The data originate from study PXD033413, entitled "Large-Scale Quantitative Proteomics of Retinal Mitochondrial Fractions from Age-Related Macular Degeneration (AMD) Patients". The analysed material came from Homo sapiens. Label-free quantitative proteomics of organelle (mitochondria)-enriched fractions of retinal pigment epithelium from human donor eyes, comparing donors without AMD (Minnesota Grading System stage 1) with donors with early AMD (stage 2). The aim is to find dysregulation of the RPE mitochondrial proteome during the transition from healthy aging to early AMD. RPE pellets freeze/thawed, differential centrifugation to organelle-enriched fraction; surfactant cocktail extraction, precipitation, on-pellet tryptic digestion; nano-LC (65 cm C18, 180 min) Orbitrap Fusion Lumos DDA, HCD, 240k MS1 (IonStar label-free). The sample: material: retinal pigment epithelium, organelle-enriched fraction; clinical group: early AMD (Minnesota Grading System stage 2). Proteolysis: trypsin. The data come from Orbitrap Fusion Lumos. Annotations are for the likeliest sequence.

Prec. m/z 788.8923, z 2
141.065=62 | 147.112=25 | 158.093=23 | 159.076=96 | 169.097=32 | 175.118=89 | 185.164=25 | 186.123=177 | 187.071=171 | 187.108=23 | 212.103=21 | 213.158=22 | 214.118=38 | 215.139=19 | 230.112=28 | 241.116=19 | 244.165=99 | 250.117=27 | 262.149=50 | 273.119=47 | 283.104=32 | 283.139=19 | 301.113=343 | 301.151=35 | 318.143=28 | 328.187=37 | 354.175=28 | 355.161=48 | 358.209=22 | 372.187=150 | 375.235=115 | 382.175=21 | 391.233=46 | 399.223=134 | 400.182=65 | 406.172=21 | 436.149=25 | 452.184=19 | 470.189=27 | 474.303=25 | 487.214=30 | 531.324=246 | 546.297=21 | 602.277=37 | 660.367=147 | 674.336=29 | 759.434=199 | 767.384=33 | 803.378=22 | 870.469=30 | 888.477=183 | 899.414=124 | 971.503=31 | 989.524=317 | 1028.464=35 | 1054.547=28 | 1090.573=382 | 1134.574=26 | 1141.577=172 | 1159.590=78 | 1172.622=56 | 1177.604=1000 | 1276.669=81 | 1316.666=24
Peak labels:
ion	m/z
y1	175.118
y2	262.149
y3	375.235
y4	474.303
y5	531.324
y6	660.367
y7	759.434
y8	888.477
y9	989.524
y10	1090.573
y11	1177.604
y12	1276.669
b2	187.071
b3	301.113
b4	400.182
b5	487.214
y1-NH3	158.093
y3-NH3	358.209
y8-H2O	870.469
y11-H2O	1159.590
b3-H2O	283.104
b4-H2O	382.175
b5-NH3	470.189
b9-H2O	899.414
a2	159.076
a3	273.119
a4	372.187
int VS-H2O	169.097
int VL-CO	185.164
int NV-CO	186.123
int VS	187.108
int VL	213.158
int NV	214.118
int NVS-H2O	283.139
int NVS	301.151
int EGVL	399.223
Leading candidate: GENVSTTEVEGVLSR
How sure: 0.99
Mods: none
Theoretical neutral mass: 1575.7740 Da
Share of listed intensity explained: 81%
Backbone bonds with an ion: 13 of 14
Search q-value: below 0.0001
Protein: Long-chain fatty acid transport protein 1 (SLC27A1, Q6PCB7)
Position in protein: 516-530
Taxon: Homo sapiens
Measured neutral mass: 1575.770 Da
Order not fixed by the main ion series: G1-E2